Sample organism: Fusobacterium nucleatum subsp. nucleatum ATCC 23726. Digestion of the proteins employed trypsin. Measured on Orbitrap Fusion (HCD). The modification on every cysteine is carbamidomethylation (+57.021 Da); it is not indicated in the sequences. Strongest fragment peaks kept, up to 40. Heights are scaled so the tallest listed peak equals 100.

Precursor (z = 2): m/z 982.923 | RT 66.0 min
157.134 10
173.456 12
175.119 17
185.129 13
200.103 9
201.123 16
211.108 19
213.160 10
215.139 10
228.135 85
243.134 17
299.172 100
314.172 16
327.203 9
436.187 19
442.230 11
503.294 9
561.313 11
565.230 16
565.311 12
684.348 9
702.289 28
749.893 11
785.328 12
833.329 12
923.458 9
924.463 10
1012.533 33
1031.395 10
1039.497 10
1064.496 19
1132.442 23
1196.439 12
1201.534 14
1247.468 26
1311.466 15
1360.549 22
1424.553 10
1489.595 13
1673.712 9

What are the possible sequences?
VQALEIDTM[Oxidation]DMHECEK
Match probability: 98%
Runners-up: -

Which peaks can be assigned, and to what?
| m/z | ion |
|---|---|
| 157.13 | int. AL-CO |
| 185.13 | int. AL |
| 200.10 | int. QA |
| 211.11 | b2-NH3 |
| 215.14 | int. LE-CO |
| 228.14 | b2 |
| 243.13 | int. LE |
| 299.17 | b3 |
| 314.17 | int. ALE |
| 436.19 | y3 |
| 442.23 | int. QALE |
| 565.23 | y4 |
| 702.29 | y5 |
| 833.33 | y6 |
| 1031.40 | y8-CH4SO |
| 1132.44 | y9-CH4SO |
| 1196.44 | y9 |
| 1247.47 | y10-CH4SO |
| 1311.47 | y10 |
| 1360.55 | y11-CH4SO |
| 1424.55 | y11 |
| 1489.60 | y12-CH4SO |
| 1673.71 | y14-CH4SO |